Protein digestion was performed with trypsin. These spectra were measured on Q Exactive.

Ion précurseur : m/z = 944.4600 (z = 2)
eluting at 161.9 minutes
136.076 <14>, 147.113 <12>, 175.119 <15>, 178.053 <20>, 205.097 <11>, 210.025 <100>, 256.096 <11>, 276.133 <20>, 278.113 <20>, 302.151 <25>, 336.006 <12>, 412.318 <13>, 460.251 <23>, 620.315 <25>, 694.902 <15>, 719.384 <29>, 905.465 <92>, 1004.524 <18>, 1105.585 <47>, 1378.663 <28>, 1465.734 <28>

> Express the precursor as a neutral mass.
The value is 1886.905 Da, the product of (m/z − 1.00728) and 2.

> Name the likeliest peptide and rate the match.
AGFFSDGTTVWVQVMSR - 99%

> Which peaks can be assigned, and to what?
175.119: y1; 205.097: GF internal; 276.133: b3; 620.315: y5; 719.384: y6; 905.465: y7; 1004.524: y8; 1105.585: y9; 1378.663: y12